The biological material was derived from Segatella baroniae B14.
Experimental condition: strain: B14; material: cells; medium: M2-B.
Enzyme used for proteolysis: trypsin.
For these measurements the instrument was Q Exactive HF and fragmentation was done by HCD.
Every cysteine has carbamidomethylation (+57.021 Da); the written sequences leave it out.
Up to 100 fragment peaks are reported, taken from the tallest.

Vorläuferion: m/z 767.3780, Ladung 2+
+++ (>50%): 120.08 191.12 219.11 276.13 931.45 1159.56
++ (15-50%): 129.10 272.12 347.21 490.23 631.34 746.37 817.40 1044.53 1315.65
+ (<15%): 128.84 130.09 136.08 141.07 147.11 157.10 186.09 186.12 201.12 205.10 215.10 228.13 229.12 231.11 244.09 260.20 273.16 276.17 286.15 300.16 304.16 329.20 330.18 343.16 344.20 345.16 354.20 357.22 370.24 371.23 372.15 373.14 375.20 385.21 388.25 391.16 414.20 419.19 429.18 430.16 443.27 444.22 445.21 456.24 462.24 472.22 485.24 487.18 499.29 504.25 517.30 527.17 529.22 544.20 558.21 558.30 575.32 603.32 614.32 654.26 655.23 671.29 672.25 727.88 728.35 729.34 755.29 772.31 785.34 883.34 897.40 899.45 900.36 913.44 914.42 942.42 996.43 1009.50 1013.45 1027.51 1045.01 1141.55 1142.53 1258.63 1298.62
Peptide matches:
- AFGVDINADNEQIK (99%)
Modifications: none
Calculated monoisotopic mass: 1532.7471 Da
Matched intensity: 85%
Bond coverage: 12 of 13
Protein: Aldose 1-epimerase (PBR_2556, D8DYR1)
Observed mass: 1532.741 Da
Fragment annotation: imm. F 120.08 | y1-H2O+ 129.10 | y1-NH3+ 130.09 | y1+ 147.11 | int(GV) 157.10 | int(NA) 186.09 | a2+ 191.12 | int(DI-CO) 201.12 | int(FG) 205.10 | int(VD) 215.10 | b2+ 219.11 | int(IN) 228.13 | int(DI) 229.12 | int(NE) 244.09 | y2+ 260.20 | int(GVD) 272.12 | b3+ 276.13 | int(FGV) 304.16 | int(DIN) 343.16 | a4+ 347.21 | y3-H2O+ 370.24 | y3-NH3+ 371.23 | int(NEQ) 372.15 | b4+ 375.20 | int(GVDI) 385.21 | y3+ 388.25 | int(DINA) 414.20 | int(FGVD) 419.19 | int(ADNE) 430.16 | a5+ 462.24 | b5-H2O+ 472.22 | int(NEQI) 485.24 | int(DNEQ) 487.18 | b5+ 490.23 | y4+ 517.30 | a6+ 575.32 | b6+ 603.32 | y5-NH3+ 614.32 | y5+ 631.34 | y6-H2O+ 728.35 | y6-NH3+ 729.34 | y6+ 746.37 | y7+ 817.40 | y8-H2O+ 913.44 | y8-NH3+ 914.42 | y8+ 931.45 | y9-NH3+ 1027.51 | y9+ 1044.53 | y10-H2O+ 1141.55 | y10-NH3+ 1142.53 | y10+ 1159.56 | y11+ 1258.63 | y12-NH3+ 1298.62 | y12+ 1315.65